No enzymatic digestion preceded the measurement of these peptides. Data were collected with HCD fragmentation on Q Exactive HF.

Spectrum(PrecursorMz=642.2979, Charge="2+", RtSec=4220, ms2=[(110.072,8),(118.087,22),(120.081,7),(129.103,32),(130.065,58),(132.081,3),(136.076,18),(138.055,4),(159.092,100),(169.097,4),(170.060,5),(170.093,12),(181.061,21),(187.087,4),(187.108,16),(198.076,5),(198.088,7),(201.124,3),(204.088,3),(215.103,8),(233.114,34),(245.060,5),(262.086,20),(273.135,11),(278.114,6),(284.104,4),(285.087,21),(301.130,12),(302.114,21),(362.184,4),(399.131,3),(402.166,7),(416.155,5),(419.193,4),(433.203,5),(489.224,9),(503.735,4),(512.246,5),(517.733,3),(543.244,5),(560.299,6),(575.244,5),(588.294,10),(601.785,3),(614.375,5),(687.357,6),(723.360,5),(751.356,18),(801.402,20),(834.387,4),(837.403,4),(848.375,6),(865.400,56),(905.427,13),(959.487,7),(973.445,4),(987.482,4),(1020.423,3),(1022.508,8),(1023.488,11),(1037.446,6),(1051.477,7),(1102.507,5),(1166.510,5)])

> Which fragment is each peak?
y1	118.087
y2	233.114
y3	419.193
y8	1022.508
b2	262.086
b4	489.224
b5	588.294
b6	751.356
b7	865.400
b7++	433.203
b8	1051.477
b9	1166.510
y2-H2O	215.103
b2-CH4SO	198.088
b2-NH3	245.060
b6-CH4SO	687.357
b7-CH4SO	801.402
b7-NH3	848.375
b8-CH4SO	987.482
b8-NH3++	517.733
b9-CH4SO	1102.507
b9-NH3++	575.244
a5	560.299
a6	723.360
a7	837.403
a8	1023.488
NW-CO internal	273.135
YN internal	278.114
NW internal	301.130
WD internal	302.114
NWD internal	416.155
immonium Y	136.076
immonium W	159.092

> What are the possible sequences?
NM(ox)ARVYNWDV, confident

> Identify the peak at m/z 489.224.
Ion b4 is the peak at m/z 489.224: the first 4 residues (NMAR), charge 1+.

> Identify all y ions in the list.
y1, y2, y3 and y8.